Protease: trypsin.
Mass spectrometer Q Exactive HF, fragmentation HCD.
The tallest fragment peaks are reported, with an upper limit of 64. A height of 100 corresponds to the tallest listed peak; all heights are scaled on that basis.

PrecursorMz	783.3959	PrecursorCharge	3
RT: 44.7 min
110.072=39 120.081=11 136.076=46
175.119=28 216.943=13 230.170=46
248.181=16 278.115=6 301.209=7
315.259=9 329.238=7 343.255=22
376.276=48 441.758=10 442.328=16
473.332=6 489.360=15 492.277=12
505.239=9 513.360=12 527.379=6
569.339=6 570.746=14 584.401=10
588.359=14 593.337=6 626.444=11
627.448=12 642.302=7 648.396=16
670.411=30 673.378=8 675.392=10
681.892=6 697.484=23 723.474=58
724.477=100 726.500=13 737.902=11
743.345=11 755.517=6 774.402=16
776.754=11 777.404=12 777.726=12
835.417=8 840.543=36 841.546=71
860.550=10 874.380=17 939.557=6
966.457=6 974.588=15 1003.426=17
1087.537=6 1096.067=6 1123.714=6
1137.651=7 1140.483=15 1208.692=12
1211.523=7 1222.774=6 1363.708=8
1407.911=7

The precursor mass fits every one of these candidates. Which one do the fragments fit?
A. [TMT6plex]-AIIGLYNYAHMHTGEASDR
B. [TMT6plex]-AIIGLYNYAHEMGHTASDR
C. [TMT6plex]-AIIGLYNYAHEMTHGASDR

It's C: [TMT6plex]-AIIGLYNYAHEMTHGASDR. The b and y ion matches total 15 for A, 18 for B and 20 for C.

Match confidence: firm, 99%
Fragment assignments: 110.072: imm. H; 136.076: imm. Y; 175.119: y1; 230.170: whole tag; 301.209: b1; 505.239: y5; 527.379: b3; 570.746: y10^2+; 584.401: b4; 642.302: y6; 673.378: b10^2+; 697.484: b5; 737.902: b11^2+; 743.345: y7; 777.404: parent-18^3+; 777.726: parent-17^3+; 860.550: b6; 874.380: y8; 974.588: b7; 1003.426: y9; 1087.537: b18^2+; 1137.651: b8; 1140.483: y10; 1208.692: b9; 1211.523: y11